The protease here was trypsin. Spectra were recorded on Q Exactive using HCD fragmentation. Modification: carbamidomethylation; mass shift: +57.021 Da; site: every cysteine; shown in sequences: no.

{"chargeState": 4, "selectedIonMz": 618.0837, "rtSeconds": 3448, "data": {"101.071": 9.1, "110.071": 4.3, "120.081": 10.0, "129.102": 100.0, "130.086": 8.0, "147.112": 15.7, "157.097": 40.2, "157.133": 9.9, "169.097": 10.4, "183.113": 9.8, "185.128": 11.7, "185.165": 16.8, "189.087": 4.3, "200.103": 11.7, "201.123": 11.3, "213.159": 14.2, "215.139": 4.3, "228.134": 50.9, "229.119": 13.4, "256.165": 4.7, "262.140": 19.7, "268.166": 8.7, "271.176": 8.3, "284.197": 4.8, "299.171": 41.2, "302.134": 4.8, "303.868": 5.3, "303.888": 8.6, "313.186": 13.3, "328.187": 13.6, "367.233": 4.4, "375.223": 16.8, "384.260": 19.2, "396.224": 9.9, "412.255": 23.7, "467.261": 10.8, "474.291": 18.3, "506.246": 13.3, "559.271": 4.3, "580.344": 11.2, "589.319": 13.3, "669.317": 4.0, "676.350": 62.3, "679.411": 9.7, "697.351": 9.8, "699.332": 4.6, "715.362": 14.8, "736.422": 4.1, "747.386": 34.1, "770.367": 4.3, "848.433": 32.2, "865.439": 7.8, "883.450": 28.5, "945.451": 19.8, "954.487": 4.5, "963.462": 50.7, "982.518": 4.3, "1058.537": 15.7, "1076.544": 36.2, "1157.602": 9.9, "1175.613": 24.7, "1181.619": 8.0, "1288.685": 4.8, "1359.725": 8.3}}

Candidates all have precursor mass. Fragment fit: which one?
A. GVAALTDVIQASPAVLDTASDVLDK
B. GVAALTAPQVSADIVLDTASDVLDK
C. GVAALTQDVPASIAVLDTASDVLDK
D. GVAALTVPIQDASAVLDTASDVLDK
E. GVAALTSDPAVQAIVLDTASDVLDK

(E)
How many b and y ions does each candidate match? 15 for A, 17 for B, 16 for C, 15 for D and 21 for E.

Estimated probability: 0.99
Marked peaks: y1+ (147.112); y2+ (262.140); y3+ (375.223); y4+ (474.291); y5+ (589.319); y6+ (676.350); y7+ (747.386); y8+ (848.433); y9+ (963.462); y10+ (1076.544); y11+ (1175.613); y12+ (1288.685); y13+ (1359.725); b2+ (157.097); b3+ (228.134); b4+ (299.171); b5+ (412.255); b8+ (715.362); b10+ (883.450); b11+ (982.518); b13+ (1181.619); y1-NH3+ (130.086); y9-H2O+ (945.451); y10-H2O+ (1058.537); y11-H2O+ (1157.602); b8-H2O+ (697.351); b10-H2O+ (865.439); a2+ (129.102); a4+ (271.176); a5+ (384.260); int. AL-CO (157.133); int. PA (169.097); int. AL (185.128); int. IV-CO (185.165); int. TS (189.087); int. QA (200.103); int. LD-CO (201.123); int. IV (213.159); int. LT (215.139); int. LD (229.119); int. AAL (256.165); int. PAV (268.166); int. AIV (284.197); int. SDV (302.134); int. QAI (313.186); int. VLD (328.187); int. PAVQ (396.224); int. PAVQA (467.261); int. PAVQAI (580.344); immonium Q (101.071)